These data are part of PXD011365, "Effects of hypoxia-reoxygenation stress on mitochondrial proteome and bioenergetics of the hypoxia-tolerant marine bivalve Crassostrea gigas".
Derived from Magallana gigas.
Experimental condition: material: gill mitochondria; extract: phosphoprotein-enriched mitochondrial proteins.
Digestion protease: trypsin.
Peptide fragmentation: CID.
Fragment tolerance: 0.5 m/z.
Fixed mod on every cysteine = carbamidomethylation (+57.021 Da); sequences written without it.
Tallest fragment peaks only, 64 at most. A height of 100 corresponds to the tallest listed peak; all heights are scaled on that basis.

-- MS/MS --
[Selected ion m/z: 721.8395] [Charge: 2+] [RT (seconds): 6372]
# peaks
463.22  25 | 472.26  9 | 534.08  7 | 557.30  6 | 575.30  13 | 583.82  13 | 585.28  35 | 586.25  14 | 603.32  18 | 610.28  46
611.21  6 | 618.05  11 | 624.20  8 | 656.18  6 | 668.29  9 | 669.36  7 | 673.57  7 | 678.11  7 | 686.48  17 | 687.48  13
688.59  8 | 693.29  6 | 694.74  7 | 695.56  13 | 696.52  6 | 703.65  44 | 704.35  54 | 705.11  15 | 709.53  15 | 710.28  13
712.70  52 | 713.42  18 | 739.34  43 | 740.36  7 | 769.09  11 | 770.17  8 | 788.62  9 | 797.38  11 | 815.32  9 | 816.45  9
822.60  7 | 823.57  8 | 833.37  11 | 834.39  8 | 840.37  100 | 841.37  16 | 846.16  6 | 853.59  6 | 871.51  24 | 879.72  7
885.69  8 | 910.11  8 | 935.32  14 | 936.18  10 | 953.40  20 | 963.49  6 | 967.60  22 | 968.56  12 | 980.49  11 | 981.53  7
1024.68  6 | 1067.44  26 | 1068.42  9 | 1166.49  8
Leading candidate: EFVNLTEFCQR (prob. 0.99)
PTMs: only the fixed ones
Elemental formula: C63H95N17O20S
Precursor mass error: -1.1 ppm
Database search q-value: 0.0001
Peak identities:
463.22 → y3
472.26 → b4-H2O
583.82 → y9++
585.28 → b5-H2O
603.32 → b5
610.28 → y4
611.21 → y4 13C
704.35 → b6
712.70 → parent-H2O++
739.34 → y5
740.36 → y5 13C
815.32 → b7-H2O
816.45 → b7-NH3
833.37 → b7
840.37 → y6
841.37 → y6 13C
953.40 → y7
963.49 → b8-NH3
980.49 → b8
981.53 → b8 13C
1067.44 → y8
1068.42 → y8 13C
1166.49 → y9